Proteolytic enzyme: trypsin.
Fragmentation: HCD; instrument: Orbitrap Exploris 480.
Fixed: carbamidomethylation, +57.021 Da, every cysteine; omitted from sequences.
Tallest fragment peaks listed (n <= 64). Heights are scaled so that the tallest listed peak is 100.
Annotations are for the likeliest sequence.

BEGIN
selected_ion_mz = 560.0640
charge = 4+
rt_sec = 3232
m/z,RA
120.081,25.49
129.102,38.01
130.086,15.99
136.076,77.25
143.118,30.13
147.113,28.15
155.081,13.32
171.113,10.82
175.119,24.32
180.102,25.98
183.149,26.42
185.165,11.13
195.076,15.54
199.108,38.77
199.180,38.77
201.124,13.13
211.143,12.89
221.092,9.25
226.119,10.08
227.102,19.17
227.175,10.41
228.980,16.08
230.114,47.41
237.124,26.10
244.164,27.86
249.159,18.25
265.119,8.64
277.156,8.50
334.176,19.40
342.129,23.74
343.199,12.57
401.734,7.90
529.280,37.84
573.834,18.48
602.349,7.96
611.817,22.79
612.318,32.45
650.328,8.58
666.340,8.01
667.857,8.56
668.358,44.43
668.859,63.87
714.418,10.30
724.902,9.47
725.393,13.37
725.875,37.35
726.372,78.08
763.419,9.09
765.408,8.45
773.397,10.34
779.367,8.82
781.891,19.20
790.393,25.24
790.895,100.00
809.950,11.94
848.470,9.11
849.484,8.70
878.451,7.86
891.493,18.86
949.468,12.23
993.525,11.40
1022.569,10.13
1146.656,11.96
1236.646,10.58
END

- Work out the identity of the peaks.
  y_1 +K 147.113
y_2 +P 244.164
y_5 +PGM 529.280
y_6 +H 666.340
y_7 +V 765.408
y_9 +EV 993.525
y_11 +DK 1236.646
y_12^2 +V 668.358
y_13^2 +I 724.902
y_15^2 +GI 809.950
y_16^2 +Y 891.493
b_2 +TQ 230.114
b_3 +L 343.199
y_1-18 129.102
y_1-17 130.086
internal IYG 334.176
Imm-Y 136.076
y_12^2+i 668.859

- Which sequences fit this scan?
  TQLIYGIIVDKEVVHPGMPK (secure, 99%)

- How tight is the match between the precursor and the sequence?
  Compared with the calculated m/z (560.0645), the error amounts to -0.9 ppm.

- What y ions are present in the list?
  y1, y2, y5, y6, y7, y9, y11, y12, y13, y15 and y16.

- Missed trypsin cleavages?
  The chain stayed uncut after K11, which makes 1.

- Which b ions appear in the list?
  b2 and b3.